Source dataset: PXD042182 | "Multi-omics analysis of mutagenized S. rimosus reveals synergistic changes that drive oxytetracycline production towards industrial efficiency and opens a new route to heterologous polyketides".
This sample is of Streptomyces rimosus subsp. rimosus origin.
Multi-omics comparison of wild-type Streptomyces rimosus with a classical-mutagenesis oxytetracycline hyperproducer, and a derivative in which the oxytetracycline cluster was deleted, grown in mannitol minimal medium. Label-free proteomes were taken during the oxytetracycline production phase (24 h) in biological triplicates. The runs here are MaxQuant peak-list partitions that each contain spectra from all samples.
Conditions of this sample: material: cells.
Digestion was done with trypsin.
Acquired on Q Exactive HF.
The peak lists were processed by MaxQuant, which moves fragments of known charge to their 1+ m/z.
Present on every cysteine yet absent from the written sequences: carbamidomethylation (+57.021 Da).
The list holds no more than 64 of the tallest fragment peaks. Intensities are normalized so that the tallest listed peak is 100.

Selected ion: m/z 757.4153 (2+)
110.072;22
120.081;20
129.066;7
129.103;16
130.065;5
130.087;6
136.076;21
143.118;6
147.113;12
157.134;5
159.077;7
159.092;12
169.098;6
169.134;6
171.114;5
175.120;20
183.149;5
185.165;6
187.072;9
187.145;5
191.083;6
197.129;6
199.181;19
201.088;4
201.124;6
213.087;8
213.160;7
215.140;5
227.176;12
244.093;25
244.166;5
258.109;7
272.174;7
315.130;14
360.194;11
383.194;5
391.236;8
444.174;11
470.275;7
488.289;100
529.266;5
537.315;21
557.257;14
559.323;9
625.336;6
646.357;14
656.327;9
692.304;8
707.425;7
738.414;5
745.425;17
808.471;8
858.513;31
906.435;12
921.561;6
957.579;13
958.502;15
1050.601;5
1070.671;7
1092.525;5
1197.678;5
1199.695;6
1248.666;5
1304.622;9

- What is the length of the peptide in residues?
  Residue count: 15.

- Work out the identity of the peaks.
  y1 = 147.113, y3 = 391.236, y4 = 488.289, y5 = 559.323, y6 = 646.357, y7 = 745.425, y8 = 858.513, y9 = 957.579, y10 = 1070.671, b2 = 187.072, b3 = 244.093, b4 = 315.130, b5 = 444.174, b6 = 557.257, b7 = 656.327, y1-H2O = 129.103, y1-NH3 = 130.087, y4-H2O = 470.275, a2 = 159.077, a6 = 529.266, AG internal = 129.066, AP internal = 169.098, LV-CO internal = 185.165, AE internal = 201.088, LV internal = 213.160, GAE internal = 258.109, immonium F = 120.081

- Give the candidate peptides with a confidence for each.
    DAGAELVIVSAPPFK - very high

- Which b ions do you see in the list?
  b2, b3, b4, b5, b6 and b7.